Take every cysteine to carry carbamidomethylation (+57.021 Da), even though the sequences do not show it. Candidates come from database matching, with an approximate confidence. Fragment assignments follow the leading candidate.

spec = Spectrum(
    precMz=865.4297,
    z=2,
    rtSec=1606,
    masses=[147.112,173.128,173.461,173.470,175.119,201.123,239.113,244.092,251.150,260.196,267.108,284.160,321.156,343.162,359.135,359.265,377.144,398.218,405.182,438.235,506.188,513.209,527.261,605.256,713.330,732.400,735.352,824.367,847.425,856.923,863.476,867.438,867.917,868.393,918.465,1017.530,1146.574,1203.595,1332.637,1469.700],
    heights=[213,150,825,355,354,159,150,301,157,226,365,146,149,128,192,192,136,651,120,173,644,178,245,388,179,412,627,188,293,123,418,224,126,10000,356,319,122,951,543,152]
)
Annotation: y1 +R 175.119, y6 732.400, y7 +D 847.425, y8 +A 918.465, y9 +V 1017.530, y10 +E 1146.574, y11 +G 1203.595, y12 +E 1332.637, y13 +H 1469.700, y13^2+ 735.352, b3 +FLH 398.218, b4 +E 527.261, b6 +GE 713.330, parent-17^2+ 856.923
Proposed peptides:
1. FLHEGEVADTQTNLR 99%
Modified residues: none
Chemical formula: C74H116N22O26
Calculated monoisotopic mass: 1728.8431 Da
Error: +1.0 ppm
Share of listed intensity explained: 25%
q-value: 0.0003
Observed mass: 1728.845 Da
Order taken from the database: F1-L2, T10-L14

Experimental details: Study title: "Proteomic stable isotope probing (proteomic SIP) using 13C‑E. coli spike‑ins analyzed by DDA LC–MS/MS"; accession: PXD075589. Experimental condition: organism: mouse gut microbiome with Escherichia coli spike-in; material: feces peptides spiked with E. coli peptides; treatment: 13C-labeled E. coli peptide spike-in; dose: 2 atom% 13C. Proteolysis: trypsin. Instrument: Orbitrap Fusion, HCD.